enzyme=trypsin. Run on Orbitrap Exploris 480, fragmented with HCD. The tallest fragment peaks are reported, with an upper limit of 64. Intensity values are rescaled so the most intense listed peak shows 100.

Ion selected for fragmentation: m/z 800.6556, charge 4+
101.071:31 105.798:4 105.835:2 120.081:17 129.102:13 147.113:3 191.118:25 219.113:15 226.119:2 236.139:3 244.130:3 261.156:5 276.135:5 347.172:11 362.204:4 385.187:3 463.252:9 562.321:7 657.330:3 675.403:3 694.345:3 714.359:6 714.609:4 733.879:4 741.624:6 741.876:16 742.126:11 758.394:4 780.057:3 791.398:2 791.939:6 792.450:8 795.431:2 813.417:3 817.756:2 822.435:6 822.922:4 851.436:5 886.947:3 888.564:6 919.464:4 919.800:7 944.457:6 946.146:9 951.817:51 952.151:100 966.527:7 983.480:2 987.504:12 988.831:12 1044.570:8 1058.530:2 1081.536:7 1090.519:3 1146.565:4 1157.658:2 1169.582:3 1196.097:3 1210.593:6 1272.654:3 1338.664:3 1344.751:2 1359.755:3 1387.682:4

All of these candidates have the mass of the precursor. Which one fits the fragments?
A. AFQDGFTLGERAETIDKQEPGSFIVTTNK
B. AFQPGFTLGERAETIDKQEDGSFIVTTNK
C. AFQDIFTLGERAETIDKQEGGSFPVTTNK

Candidate B: AFQPGFTLGERAETIDKQEDGSFIVTTNK. Matches (b and y ions) = 10 for A, 19 for B and 8 for C.

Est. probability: 99%
Fragment assignments:
* 101.071 = imm. Q
* 120.081 = imm. F
* 129.102 = y1-H2O
* 147.113 = y1
* 191.118 = a2
* 219.113 = b2
* 244.130 = y2-NH3
* 261.156 = y2
* 347.172 = b3
* 362.204 = y3
* 463.252 = y4
* 562.321 = y5
* 675.403 = y6
* 733.879 = y13 2+
* 780.057 = y21 3+
* 791.398 = y14 2+
* 817.756 = y22 3+
* 851.436 = y23 3+
* 919.464 = b9
* 951.817 = y26 3+
* 952.151 = y26 3+ iso1
* 966.527 = y9
* 1169.582 = y21 2+
* 1210.593 = y11
* 1338.664 = y12